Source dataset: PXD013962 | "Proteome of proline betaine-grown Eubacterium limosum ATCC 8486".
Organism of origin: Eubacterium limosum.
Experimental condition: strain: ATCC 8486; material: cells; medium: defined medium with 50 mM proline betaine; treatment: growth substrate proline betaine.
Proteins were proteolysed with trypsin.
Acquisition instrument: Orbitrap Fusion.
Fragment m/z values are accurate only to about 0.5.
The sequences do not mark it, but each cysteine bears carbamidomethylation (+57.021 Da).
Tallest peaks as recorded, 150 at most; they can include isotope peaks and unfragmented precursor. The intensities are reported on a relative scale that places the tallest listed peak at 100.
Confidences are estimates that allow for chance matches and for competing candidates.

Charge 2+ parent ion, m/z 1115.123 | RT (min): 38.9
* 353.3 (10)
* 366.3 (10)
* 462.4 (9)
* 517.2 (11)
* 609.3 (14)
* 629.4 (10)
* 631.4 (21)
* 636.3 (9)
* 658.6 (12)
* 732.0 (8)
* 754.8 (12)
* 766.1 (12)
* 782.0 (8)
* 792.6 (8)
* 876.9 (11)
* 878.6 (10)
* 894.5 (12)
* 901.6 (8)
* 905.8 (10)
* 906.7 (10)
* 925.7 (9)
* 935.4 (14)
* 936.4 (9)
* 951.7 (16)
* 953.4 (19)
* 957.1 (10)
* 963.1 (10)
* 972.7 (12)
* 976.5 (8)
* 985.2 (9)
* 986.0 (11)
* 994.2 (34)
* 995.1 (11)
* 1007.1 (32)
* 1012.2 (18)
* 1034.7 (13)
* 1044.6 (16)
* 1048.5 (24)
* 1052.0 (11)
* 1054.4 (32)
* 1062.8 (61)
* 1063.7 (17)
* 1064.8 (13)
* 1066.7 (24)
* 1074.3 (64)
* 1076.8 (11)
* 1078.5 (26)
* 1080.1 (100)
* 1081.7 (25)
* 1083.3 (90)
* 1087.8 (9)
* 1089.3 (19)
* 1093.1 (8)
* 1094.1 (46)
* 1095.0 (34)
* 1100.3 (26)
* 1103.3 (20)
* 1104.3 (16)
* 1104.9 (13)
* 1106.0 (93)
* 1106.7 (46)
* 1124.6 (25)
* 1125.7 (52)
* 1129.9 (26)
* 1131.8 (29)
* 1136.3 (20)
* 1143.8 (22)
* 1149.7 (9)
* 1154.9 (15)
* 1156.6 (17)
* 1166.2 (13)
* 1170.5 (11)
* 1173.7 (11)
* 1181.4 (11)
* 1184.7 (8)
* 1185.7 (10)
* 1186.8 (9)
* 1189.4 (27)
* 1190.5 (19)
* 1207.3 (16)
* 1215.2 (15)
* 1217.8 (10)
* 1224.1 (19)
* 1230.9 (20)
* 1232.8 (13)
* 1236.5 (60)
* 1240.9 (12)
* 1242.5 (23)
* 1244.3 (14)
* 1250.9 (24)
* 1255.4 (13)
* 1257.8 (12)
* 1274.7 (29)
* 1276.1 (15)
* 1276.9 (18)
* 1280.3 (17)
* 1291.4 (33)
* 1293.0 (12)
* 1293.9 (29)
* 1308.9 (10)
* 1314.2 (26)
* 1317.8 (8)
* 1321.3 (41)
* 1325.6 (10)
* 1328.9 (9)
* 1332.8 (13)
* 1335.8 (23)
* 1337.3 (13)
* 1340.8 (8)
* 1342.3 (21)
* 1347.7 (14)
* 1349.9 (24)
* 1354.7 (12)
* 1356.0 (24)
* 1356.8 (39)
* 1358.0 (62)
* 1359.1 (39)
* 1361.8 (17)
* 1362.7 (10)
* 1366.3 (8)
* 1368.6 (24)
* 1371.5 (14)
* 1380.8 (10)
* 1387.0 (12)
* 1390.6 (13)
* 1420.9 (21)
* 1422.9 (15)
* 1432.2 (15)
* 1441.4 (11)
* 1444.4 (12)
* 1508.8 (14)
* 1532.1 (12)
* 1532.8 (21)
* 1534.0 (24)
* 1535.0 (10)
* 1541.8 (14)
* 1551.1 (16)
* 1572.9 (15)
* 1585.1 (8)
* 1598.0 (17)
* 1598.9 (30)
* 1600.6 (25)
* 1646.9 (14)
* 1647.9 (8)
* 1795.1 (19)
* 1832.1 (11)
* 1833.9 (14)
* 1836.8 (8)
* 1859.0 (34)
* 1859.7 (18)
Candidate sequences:
1. EIKPDIIGISGVLTLAIDSM[Oxidation]K, fairly high, 90%
Chemical formula: C99H173N23O32S; Theoretical neutral mass: 2228.2338 Da; Intensity explained: 13%; Protein match: Quaternary-amine-specific corrinoid protein (mtqC, P0DX07); Position in protein: 139-159
Fragment matches:
y5: 609.3
b7-17: 792.6
y8: 894.5
y19^2: 994.2
b10-18: 1048.5
b10: 1066.7
precursor-18^2: 1106.0
b13-18: 1317.8
b13: 1335.8
y14: 1420.9
b15-17: 1532.8
y15: 1534.0
y15 M+1: 1535.0
y16: 1646.9
y16 M+1: 1647.9
y18: 1859.0